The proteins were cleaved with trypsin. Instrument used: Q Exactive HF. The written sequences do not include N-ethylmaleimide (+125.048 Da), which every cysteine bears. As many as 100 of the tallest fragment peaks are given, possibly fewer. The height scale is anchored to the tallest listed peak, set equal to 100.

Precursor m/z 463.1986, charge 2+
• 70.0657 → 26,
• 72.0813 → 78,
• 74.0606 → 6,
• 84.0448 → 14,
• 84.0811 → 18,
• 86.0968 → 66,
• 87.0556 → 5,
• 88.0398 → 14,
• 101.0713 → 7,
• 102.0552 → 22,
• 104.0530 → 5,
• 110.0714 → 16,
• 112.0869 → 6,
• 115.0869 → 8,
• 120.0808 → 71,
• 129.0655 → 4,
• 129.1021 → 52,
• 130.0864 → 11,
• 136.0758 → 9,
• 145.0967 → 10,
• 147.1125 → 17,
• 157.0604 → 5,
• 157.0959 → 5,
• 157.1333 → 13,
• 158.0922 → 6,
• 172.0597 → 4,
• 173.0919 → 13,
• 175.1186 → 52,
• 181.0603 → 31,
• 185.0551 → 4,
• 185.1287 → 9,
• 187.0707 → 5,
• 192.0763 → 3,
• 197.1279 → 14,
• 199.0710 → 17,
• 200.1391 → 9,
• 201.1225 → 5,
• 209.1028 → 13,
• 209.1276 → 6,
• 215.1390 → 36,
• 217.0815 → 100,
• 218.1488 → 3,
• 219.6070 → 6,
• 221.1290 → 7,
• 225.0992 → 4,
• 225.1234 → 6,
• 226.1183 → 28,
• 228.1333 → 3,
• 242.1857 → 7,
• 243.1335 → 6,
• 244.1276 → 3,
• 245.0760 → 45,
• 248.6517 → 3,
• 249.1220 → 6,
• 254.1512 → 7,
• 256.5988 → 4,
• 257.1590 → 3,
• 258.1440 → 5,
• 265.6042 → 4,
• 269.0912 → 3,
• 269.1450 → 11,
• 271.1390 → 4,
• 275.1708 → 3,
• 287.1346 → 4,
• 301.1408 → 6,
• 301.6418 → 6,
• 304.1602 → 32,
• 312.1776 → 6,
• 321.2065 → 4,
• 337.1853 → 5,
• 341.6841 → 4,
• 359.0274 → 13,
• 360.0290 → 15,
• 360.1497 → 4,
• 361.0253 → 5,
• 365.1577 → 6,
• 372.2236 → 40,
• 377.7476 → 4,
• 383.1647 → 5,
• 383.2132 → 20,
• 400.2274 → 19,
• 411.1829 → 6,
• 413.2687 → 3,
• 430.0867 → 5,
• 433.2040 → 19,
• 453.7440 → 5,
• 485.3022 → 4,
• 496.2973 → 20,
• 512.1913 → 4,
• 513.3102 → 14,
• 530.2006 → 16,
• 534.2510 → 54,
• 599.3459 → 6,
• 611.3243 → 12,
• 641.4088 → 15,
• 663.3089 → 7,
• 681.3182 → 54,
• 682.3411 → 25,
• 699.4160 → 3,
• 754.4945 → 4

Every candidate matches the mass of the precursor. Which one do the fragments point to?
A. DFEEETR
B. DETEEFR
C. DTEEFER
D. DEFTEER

D - DEFTEER. Match counts for b and y ions: 2 for A, 3 for B, 3 for C and 6 for D.

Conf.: probable
Peaks accounted for:
74.0606  immonium T
84.0448  immonium E-18
88.0398  a1
102.0552  immonium E
112.0869  immonium R-17
120.0808  immonium F
158.0922  y1-17
175.1186  y1
217.0815  a2
245.0760  b2
287.1346  y2-17
304.1602  y2
433.2040  y3
534.2510  y4
663.3089  y5-18
681.3182  y5
Another precursor seems to contribute: AHSSM[Oxidation]VGVNLPQK/3 at m/z 461.91, with y1 147.1125, b2 209.1028, y2 275.1708, y3 372.2236, b4 383.1647, b5 530.2006, y5 599.3459